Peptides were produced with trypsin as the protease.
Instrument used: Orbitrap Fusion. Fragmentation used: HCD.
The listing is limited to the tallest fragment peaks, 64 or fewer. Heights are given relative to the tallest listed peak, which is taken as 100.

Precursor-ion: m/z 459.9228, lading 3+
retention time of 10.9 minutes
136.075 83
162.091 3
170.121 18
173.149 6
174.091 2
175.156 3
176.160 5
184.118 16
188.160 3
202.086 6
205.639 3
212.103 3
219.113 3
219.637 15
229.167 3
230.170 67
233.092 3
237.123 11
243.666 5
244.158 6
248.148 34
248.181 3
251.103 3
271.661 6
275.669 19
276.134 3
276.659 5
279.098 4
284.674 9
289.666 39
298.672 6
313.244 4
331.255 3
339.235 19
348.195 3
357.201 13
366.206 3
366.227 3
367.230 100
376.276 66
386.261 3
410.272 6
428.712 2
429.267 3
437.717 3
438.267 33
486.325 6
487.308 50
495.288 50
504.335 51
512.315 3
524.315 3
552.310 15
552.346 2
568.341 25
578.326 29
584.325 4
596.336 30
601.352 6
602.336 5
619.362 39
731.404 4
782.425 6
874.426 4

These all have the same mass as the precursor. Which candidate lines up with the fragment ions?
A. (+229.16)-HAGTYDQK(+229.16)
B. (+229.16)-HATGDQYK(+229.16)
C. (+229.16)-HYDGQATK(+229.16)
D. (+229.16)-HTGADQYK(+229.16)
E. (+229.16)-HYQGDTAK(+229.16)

(A)

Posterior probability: 0.99
Interpreted peaks:
- y1 +K(+229.16), 376.276
- y2 +Q, 504.335
- y3 +D, 619.362
- y4 +Y, 782.425
- b1 +(+229.16)-H, 367.230
- b1(2+), 184.118
- b2 +A, 438.267
- b2(2+), 219.637
- b3 +G, 495.288
- b3(2+), 248.148
- b4 +T, 596.336
- b4(2+), 298.672
- b6 +YD, 874.426
- b6(2+), 437.717
- y2-18, 486.325
- y2-17, 487.308
- y2-17(2+), 244.158
- y3-18, 601.352
- y3-17, 602.336
- b4-18, 578.326
- b4-18(2+), 289.666
- b6-18(2+), 428.712
- a1, 339.235
- a2, 410.272
- a4, 568.341
- internal YD-28, 251.103
- internal YD, 279.098
- imm(Y), 136.075
- cleaved tag, 230.170